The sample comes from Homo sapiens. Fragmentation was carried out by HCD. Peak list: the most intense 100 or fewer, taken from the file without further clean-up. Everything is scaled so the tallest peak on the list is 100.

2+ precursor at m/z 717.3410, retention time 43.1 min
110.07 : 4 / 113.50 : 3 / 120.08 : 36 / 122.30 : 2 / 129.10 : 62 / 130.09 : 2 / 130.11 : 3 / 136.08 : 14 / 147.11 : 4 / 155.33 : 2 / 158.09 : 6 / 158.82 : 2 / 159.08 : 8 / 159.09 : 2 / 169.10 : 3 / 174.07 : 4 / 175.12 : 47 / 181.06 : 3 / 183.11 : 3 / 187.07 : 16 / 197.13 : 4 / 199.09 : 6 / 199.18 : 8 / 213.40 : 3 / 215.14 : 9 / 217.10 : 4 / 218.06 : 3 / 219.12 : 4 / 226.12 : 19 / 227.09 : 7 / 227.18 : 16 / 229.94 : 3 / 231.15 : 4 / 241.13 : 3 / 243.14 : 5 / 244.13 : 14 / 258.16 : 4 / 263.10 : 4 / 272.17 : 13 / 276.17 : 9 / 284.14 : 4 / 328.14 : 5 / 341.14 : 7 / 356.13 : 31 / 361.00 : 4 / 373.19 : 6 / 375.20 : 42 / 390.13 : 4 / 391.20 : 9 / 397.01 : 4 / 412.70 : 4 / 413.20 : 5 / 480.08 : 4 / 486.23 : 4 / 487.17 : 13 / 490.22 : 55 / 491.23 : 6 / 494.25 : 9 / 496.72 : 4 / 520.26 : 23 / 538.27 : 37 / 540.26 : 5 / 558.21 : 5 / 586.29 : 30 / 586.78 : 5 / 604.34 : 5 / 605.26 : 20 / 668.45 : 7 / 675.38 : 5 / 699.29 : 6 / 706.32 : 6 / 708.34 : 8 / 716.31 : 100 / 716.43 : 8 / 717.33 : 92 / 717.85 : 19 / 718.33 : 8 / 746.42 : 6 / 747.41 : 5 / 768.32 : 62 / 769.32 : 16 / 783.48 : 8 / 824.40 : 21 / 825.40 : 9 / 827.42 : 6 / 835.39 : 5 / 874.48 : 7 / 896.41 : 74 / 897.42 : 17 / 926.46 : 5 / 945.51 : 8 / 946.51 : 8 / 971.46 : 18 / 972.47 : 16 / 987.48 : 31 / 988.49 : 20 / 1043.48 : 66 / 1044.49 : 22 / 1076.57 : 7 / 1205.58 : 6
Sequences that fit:
1. FDKFKYDDAER (confident, 99%)
Modified residues: none; Precursor error: +3.6 ppm; Measured neutral mass: 1432.667 Da
Annotated peaks:
- 120.08: immonium F
- 136.08: immonium Y
- 158.09: y1-NH3
- 159.08: DA-CO internal
- 175.12: y1
- 187.07: DA internal
- 244.13: DK internal
- 263.10: b2
- 276.17: KF internal
- 373.19: b3-H2O
- 375.20: y3
- 391.20: b3
- 490.22: y4
- 491.23: y4 iso1
- 520.26: b4-H2O
- 538.27: b4
- 586.29: y9++
- 605.26: y5
- 708.34: parent-H2O++
- 768.32: y6
- 769.32: y6 iso1
- 896.41: y7
- 897.42: y7 iso1
- 1043.48: y8
- 1044.49: y8 iso1